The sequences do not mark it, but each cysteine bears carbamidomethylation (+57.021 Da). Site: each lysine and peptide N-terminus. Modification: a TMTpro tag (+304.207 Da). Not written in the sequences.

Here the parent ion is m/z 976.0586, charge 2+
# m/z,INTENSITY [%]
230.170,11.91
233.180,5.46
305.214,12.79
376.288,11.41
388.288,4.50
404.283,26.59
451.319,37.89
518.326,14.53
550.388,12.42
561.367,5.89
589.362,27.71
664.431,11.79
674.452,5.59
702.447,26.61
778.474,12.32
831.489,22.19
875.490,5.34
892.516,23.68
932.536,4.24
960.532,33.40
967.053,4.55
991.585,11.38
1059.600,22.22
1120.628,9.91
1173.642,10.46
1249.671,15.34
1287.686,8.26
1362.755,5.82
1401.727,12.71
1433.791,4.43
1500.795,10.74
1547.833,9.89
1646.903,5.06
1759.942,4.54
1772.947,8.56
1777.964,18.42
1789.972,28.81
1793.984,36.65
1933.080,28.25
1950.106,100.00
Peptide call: VNAIEEVNNNVK, high, 99%
Calculated mass: 1950.1031 Da
Precursor error: -0.3 ppm
Share of listed intensity explained: 62%
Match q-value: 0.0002
Protein match: Golgi associated, gamma adaptin ear containing, ARF binding protein 1 (Gga1, A0A8I6GLY6)
Taxon: Rattus norvegicus
Interpreted peaks: 305.214 (tag ion) | 376.288 (a1) | 404.283 (b1) | 451.319 (y1) | 518.326 (b2) | 550.388 (y2) | 561.367 (a3) | 589.362 (b3) | 664.431 (y3) | 674.452 (a4) | 702.447 (b4) | 778.474 (y4) | 831.489 (b5) | 875.490 (y5-NH3) | 892.516 (y5) | 932.536 (a6) | 960.532 (b6) | 967.053 (p-H2O++) | 991.585 (y6) | 1059.600 (b7) | 1120.628 (y7) | 1173.642 (b8) | 1249.671 (y8) | 1287.686 (b9) | 1362.755 (y9) | 1401.727 (b10) | 1433.791 (y10) | 1500.795 (b11) | 1547.833 (y11)

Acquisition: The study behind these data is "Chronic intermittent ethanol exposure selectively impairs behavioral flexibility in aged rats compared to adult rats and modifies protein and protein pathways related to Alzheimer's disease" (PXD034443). Sample species: Rattus norvegicus. Enzymatic digestion was performed using trypsin. Instrument of acquisition: Q Exactive HF.